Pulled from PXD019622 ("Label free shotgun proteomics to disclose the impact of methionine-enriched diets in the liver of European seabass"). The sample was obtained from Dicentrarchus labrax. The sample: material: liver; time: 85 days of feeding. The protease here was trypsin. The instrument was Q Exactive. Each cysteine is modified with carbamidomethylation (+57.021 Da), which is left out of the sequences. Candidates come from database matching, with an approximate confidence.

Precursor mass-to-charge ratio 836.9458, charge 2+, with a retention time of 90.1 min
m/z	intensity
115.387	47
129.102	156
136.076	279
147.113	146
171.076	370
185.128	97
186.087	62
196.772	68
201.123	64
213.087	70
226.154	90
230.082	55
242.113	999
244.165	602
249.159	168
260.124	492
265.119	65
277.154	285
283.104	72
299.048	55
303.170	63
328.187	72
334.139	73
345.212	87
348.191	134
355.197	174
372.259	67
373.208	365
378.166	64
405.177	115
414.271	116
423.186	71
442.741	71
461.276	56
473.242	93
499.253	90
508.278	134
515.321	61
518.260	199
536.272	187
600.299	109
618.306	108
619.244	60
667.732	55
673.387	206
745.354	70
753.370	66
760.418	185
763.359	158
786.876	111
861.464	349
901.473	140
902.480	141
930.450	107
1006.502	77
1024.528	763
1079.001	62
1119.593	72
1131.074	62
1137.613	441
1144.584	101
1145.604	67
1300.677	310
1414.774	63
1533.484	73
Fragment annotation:
147.113 y1 +K
244.165 y2 +P
414.271 y4 +GL
515.321 y5 +T
673.387 y7 +GT
760.418 y8 +S
861.464 y9 +T
1024.528 y10 +Y
1137.613 y11 +I
1300.677 y12 +Y
260.124 b3 +STA
373.208 b4 +L
536.272 b5 +Y
129.102 y1-H2O
226.154 y2-H2O
1119.593 y11-H2O
171.076 b2-H2O
242.113 b3-H2O
355.197 b4-H2O
518.260 b5-H2O
345.212 a4
508.278 a5
185.128 int(AL)
249.159 int(LY-CO)
265.119 int(YT)
277.154 int(LY)
348.191 int(ALY)
461.276 int(ALYI)
136.076 imm. Y
Proposed peptide: STALYIYTSGTTGLPK, probability 0.99
PTMs: none
Chemical formula: C76H121N17O25
Matched intensity: 72%
From protein: long-chain-fatty-acid--CoA ligase (zgc:101540, A0A8C4EJM4)
Observed mass: 1671.877 Da
Residues the ladder does not order: S1-A3, G10-T11, G13-L14